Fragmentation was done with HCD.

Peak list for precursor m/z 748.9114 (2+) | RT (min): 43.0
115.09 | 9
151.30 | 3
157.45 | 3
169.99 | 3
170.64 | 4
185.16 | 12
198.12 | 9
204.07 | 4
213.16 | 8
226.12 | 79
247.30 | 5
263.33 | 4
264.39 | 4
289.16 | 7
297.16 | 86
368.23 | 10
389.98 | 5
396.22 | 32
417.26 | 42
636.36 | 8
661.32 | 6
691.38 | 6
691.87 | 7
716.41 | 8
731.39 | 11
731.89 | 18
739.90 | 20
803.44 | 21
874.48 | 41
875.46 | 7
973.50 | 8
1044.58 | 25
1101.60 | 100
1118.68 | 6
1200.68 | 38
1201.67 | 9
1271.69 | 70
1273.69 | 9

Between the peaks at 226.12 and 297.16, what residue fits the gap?
The peaks are 71.04 apart, matching alanine (A) with residue mass 71.04.

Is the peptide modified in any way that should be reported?
None.

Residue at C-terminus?
Lysine, i.e. K.

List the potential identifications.
PQAVGGLASALDNRK
Confidence: high

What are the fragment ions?
a2 = 198.12, b2 = 226.12, b3 = 297.16, a4 = 368.23, b4 = 396.22, y3 = 417.26, y13++ = 636.36, y14-H2O++ = 691.38, y14-NH3++ = 691.87, y6 = 716.41, prec-H2O++ = 739.90, y7 = 803.44, y8 = 874.48, y10 = 1044.58, y11 = 1101.60, y12 = 1200.68, y13 = 1271.69

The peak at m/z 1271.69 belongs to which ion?
You are looking at y13 at m/z 1271.69, which corresponds to the last 13 residues (AVGGLASALDNRK), charge 1+.

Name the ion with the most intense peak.
The peak at m/z 1101.60 is assigned to y11, which represents the last 11 residues (GGLASALDNRK), charge 1+.

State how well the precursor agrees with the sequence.
The calculated m/z comes out at 748.9126, for an error of -1.6 ppm.